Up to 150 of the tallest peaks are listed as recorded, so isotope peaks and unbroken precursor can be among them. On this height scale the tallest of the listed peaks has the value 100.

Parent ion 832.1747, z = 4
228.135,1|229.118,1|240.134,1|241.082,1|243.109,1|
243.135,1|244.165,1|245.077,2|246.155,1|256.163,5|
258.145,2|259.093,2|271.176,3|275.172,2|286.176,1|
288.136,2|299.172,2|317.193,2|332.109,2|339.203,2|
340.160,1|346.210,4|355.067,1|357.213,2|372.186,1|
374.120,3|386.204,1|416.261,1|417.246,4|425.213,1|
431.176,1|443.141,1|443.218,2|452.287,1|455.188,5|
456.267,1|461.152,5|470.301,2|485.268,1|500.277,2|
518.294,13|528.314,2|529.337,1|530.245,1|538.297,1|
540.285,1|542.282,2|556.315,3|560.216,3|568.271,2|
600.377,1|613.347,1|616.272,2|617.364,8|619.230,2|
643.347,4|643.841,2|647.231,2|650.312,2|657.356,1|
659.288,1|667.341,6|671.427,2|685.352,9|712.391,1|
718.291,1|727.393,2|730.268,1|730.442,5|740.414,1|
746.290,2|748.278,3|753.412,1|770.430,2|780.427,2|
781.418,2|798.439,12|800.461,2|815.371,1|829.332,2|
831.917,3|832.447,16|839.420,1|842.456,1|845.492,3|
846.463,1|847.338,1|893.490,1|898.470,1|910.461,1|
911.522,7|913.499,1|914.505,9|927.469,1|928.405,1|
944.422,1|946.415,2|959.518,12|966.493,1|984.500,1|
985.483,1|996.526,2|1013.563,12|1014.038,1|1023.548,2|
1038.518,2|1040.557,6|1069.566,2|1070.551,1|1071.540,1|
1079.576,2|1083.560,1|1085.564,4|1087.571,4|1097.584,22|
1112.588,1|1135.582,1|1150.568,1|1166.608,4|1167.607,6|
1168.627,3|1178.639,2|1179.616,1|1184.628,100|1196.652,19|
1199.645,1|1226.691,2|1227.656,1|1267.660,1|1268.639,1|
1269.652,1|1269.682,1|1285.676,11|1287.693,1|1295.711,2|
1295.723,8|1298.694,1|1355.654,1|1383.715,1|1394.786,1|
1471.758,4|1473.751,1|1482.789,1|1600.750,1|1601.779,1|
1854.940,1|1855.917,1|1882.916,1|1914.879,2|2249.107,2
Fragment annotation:
internal GGL 228.135
internal DL 229.118
internal EE-H2O 241.082
internal QN 243.109
internal IE 243.135
internal DE 245.077
y2-NH3 258.145
internal EE 259.093
a4 271.176
y2 275.172
internal VVS 286.176
internal WT 288.136
b4 299.172
internal SDE 332.109
internal PQN 340.160
y3 346.210
y7-NH3++ 357.213
internal TAAQ 372.186
internal DEE 374.120
b5 386.204
y4 417.246
b6-H2O 425.213
internal VSDE 431.176
internal PQND 455.188
internal SDEE 461.152
y5 518.294
a7 528.314
b7-H2O 538.297
b7 556.315
internal PQNDL 568.271
y6 617.364
y12++ 643.347
a8 657.356
b8-H2O 667.341
b8 685.352
y7 730.442
b9-H2O 780.427
b9 798.439
b10 911.522
y9 959.518
b11 1040.557
y10-H2O 1069.566
y10-NH3 1070.551
b12-H2O 1079.576
y10 1087.571
b12 1097.584
y11-H2O 1166.608
y11-NH3 1167.607
b13-H2O 1178.639
y11 1184.628
b13 1196.652
y12-H2O 1267.660
y12-NH3 1268.639
y12 1285.676
b14 1295.723
b15 1394.786
y13 1471.758
b19 1854.940
y17-NH3 1914.879
ID: AGGLSGIEIIEGVVVSDEEWTPQNDLVTAAQK
Posterior probability: 0.99
Elemental formula: C145H233N37O52 | Monoisotopic mass: 3324.6725 Da | Protein's organism: Sordaria macrospora | Precursor neutral mass: 3324.670 Da

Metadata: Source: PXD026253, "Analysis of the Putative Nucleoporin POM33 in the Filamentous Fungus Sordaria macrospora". Material from Sordaria macrospora was analysed. Sample details: material: mycelium; medium: biomalt maize medium (BMM), liquid; time: 3 days growth; extract: anti-TagRFP-T pulldown, in-gel tryptic digest. The proteins underwent trypsin digestion. The instrument was Q Exactive HF. The peak lists were processed by MaxQuant, which moves fragments of known charge to their 1+ m/z.